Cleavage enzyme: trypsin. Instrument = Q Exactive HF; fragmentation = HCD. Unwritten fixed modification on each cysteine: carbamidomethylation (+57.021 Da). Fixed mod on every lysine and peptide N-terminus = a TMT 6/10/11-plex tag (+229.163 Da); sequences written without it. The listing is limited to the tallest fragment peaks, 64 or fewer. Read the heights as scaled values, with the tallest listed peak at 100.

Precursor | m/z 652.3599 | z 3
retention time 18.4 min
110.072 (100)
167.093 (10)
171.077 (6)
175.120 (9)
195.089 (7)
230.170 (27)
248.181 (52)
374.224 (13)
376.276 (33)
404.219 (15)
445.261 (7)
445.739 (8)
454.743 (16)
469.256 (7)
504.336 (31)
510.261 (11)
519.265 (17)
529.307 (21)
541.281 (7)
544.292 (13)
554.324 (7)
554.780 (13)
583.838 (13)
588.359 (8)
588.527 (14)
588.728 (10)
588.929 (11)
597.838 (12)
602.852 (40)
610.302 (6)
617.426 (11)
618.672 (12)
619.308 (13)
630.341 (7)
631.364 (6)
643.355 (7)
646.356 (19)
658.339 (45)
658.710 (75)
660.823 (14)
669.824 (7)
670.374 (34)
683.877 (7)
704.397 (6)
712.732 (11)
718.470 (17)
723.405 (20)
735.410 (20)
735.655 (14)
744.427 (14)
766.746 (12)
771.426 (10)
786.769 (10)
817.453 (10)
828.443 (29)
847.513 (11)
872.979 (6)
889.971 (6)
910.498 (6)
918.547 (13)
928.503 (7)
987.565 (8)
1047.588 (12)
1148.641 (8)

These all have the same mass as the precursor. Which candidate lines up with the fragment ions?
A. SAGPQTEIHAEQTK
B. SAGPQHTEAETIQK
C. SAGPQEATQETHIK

Answer: B (SAGPQHTEAETIQK). A count of matched b and y ions gives 5 for A, 17 for B and 4 for C.

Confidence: high
Explained peaks: 110.072 is imm H | 230.170 is whole tag | 376.276 is y1 | 404.219 is b6++ | 445.261 is b3 | 445.739 is b7-H2O++ | 454.743 is b7++ | 504.336 is y2 | 510.261 is b8-H2O++ | 519.265 is b8++ | 554.780 is b9++ | 610.302 is b10-H2O++ | 617.426 is y3 | 619.308 is b10++ | 643.355 is y9++ | 646.356 is p-H2O+++ | 660.823 is b11-H2O++ | 669.824 is b11++ | 670.374 is b5 | 718.470 is y4 | 847.513 is y5 | 918.547 is y6 | 1047.588 is y7 | 1148.641 is y8